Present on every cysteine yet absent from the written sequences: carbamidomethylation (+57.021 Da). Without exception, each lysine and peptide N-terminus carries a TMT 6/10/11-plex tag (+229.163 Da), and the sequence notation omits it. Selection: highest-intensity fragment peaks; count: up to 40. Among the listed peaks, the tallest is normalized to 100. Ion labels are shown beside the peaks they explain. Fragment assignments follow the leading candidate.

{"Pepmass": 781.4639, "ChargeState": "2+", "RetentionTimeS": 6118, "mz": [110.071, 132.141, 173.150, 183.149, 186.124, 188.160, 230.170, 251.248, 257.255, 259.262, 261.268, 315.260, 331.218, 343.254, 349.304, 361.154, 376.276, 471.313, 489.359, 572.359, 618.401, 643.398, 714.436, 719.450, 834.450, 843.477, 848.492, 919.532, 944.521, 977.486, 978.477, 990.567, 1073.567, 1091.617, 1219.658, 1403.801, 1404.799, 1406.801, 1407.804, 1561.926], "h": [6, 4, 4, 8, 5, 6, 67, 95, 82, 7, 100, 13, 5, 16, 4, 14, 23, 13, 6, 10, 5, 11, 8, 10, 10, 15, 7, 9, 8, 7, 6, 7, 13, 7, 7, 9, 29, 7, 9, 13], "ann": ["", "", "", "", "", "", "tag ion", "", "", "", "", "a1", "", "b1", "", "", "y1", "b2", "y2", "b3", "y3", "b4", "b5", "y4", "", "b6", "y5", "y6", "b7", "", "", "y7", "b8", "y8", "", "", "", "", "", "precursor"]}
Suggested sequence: LQTAAETEIK
Chance of being right: 99%
Other candidates: nothing close
PTMs: only the fixed ones; Chemical formula: C63[13C]8H122N14[15N]2O22; Intensity explained: 38%; Protein: Dynein heavy chain, axonemal (MGAL_10B002493, A0A8B6FN07); Location: 3140-3149; Protein's organism: Mytilus galloprovincialis; Precursor neutral mass: 1560.913 Da

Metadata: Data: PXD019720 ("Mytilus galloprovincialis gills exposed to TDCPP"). This sample is of Mytilus galloprovincialis origin. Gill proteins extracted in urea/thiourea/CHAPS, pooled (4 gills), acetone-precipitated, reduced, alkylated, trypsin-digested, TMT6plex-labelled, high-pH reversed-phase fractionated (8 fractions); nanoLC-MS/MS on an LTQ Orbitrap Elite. The sample: run type: fraction series; material: gills; mixed conditions: control, solvent control (acetone) and TDCPP 10 µg/L at 7 and 28 days; extract: high pH reversed-phase peptide fraction; fraction: fraction 4. The proteins were cleaved with trypsin. MS/MS acquired on LTQ Orbitrap Elite.